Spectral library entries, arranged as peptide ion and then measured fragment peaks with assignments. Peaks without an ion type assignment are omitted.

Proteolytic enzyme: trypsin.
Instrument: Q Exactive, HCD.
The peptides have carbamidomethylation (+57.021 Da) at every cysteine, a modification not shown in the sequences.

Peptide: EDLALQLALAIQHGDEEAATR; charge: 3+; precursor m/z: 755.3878
101.071|19 "immonium Q"
102.056|19 "a1"
110.072|26 "immonium H"
157.134|23 "internal LA-CO"
173.056|32 "internal GD"
175.119|25 "y1"
185.129|40 "internal LA"
201.124|18 "internal DL-CO"
217.082|17 "a2"
227.066|25 "b2-H2O"
229.119|27 "internal DL"
242.150|48 "internal LQ"
245.077|100 "b2"
256.166|18 "internal ALA"
298.213|17 "internal LAL"
300.156|16 "internal DLA"
302.099|70 "internal GDE"
313.188|38 "internal ALQ"
340.151|78 "b3-H2O"
358.161|68 "b3"
369.252|20 "internal LALA"
401.165|41 "internal EEAA"
411.188|64 "b4-H2O"
418.242|18 "y4"
426.275|23 "internal LALQ"
429.199|46 "b4"
493.221|22 "y9++"
548.741|23 "y10-NH3++"
613.792|22 "y11++"
649.309|45 "y12++"
676.325|23 "y6"
705.853|47 "y13++"
741.373|88 "y14++"
797.914|91 "y15++"
848.375|72 "y8"
852.937|24 "y16-H2O++"
853.433|72 "y16-NH3++"
861.943|71 "y16++"
918.487|57 "y17++"
954.007|40 "y18++"
985.435|78 "y9"
1113.495|59 "y10"
1226.577|39 "y11"
1297.622|40 "y12"
Confidence: 99%